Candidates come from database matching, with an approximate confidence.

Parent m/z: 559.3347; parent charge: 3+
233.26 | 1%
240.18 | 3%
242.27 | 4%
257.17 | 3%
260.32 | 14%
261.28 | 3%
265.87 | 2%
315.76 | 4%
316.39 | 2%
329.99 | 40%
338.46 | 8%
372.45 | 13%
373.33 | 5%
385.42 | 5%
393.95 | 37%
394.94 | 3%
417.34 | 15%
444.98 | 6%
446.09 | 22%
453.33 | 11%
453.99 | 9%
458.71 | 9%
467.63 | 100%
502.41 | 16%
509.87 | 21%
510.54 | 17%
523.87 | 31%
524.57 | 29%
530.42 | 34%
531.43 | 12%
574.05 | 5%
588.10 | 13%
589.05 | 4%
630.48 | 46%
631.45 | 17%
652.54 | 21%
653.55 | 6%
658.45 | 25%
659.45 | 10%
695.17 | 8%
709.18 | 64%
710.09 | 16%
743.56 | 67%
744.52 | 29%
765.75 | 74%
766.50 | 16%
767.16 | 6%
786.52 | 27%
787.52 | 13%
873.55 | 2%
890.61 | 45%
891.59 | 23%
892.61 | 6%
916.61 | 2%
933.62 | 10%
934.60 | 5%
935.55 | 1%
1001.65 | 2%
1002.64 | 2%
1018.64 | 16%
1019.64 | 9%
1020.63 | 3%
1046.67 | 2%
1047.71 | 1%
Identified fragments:
260.32 y2+
502.41 y4+
630.48 y5+
315.76 y5++
743.56 y6+
372.45 y6++
890.61 y7+
446.09 y7++
1018.64 y8+
509.87 y8++
574.05 y9++
417.34 b3+
530.42 b4+
265.87 b4++
658.45 b5+
329.99 b5++
786.52 b6+
393.95 b6++
933.62 b7+
467.63 b7++
1046.67 b8+
523.87 b8++
588.10 b9++
652.54 b10++
709.18 b11++
765.75 b12++
1001.65 y8-NH3+
695.17 y11-H2O++
531.43 b4+ M+1
631.45 y5+ M+1
659.45 b5+ M+1
744.52 y6+ M+1
787.52 b6+ M+1
891.59 y7+ M+1
934.60 b7+ M+1
1002.64 y8-NH3+ M+1
1019.64 y8+ M+1
1047.71 b8+ M+1
Plausible peptides: {"RIFLQQFLQELLK": 0.99}
Modified residues: none | Formula: C80H130N20O19 | Monoisotopic mass: 1674.9821 Da | Bonds covered: 10 of 12 | From protein: SWI/SNF chromatin-remodeling complex subunit SWI1 (SWI1, P09547) | Residues: 505-517 | Taxon: Saccharomyces cerevisiae | Measured neutral mass: 1674.982 Da | Order taken from the database: R1-F3

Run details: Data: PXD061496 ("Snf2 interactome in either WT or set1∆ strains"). The biological source of the sample is Saccharomyces cerevisiae. Sample conditions: material: Snf2-GFP affinity purification; extract: GFP nanobody pull-down, in-gel trypsin digest. For digestion, trypsin was used. MS used: Orbitrap Fusion. Fragment tolerance: 0.5 m/z.